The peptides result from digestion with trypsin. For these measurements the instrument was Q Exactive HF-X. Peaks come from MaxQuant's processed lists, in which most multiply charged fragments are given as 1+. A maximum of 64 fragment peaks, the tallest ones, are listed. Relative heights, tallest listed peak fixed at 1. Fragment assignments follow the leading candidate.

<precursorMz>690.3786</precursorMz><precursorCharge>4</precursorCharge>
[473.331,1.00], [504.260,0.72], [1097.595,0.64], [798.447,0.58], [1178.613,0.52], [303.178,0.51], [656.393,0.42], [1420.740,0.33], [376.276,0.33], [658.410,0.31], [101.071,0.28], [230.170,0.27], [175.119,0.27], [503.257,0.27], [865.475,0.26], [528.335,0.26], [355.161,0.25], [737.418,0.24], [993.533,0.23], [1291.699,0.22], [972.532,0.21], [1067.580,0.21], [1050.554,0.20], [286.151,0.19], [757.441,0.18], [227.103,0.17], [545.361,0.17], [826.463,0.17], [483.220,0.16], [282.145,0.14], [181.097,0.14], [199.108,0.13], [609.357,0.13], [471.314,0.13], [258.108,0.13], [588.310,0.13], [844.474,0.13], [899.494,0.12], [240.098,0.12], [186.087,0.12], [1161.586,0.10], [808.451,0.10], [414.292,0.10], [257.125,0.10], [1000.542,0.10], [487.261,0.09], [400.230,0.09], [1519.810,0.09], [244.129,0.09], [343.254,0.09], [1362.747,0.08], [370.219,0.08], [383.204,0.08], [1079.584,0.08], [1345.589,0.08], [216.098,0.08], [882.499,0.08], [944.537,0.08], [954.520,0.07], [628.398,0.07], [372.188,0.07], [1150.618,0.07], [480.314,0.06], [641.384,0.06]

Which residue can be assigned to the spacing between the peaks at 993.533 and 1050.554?
Delta = 57.021; match: glycine (G) (residue mass 57.021).

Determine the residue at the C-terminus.
Lysine, written K.

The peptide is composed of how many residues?
20 residues long.

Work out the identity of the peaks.
101.071 = Imm-Q, 230.170 = whole tag, 355.161 = int. PEQ, 376.276 = y1, 473.331 = y2, 480.314 = b2, 483.220 = int. PEQQ, 609.357 = b3, 641.384 = y4-NH3, 658.410 = y4, 737.418 = b4, 865.475 = b5, 993.533 = b6, 1050.554 = b7, 1150.618 = a8, 1161.586 = b8-NH3, 1178.613 = b8, 1291.699 = b9, 1420.740 = b10, 1519.810 = b11

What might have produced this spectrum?
1. (tmt)-HLEQQQGQLEVPEQQVGQPK(tmt) - 99%